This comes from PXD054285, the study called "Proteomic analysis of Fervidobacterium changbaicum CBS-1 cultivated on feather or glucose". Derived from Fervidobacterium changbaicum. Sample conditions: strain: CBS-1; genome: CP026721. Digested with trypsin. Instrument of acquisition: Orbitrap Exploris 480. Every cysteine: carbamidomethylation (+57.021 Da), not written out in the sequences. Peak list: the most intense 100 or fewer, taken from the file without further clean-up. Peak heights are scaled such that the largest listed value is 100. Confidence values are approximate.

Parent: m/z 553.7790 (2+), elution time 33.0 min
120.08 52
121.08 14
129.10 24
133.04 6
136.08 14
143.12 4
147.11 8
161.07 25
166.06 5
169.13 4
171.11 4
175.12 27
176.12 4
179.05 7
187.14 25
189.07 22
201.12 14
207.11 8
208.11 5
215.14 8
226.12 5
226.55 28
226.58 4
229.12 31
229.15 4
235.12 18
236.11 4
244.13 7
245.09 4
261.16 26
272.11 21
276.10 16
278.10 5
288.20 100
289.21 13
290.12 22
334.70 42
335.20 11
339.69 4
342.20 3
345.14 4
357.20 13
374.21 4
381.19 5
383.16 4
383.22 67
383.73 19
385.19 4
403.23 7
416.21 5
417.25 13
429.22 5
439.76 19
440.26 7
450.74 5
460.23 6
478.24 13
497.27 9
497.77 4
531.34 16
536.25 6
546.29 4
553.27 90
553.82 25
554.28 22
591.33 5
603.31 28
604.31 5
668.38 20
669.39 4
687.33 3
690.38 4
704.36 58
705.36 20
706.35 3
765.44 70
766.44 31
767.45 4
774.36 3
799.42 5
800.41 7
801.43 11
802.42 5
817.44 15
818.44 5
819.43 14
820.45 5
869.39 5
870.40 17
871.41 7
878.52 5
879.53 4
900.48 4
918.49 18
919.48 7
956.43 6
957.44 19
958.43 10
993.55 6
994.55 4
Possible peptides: {"GMTLTGEGVNK": "99%"}
Molecular formula: C45H79N13O17S
Error: -0.3 ppm
Explained intensity: 25%
Bond coverage: 8 of 10
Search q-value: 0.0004
Protein match: Ion-translocating oxidoreductase complex subunit C (rnfC, A0ABX5QUL3)
Fragment assignments:
m/z 147.11: y1
m/z 261.16: y2
m/z 417.25: y4
m/z 546.29: y5
m/z 603.31: y6
m/z 704.36: y7
m/z 817.44: y8
m/z 918.49: y9
m/z 189.07: b2
m/z 290.12: b3
m/z 129.10: y1-H2O
m/z 244.13: y2-NH3
m/z 687.33: y7-NH3
m/z 800.41: y8-NH3
m/z 900.48: y9-H2O
m/z 450.74: y9-H2O(2+)
m/z 272.11: b3-H2O
m/z 385.19: b4-H2O
m/z 161.07: a2
m/z 345.14: internal TGEG
m/z 604.31: y6+i
m/z 705.36: y7+i
m/z 818.44: y8+i
m/z 919.48: y9+i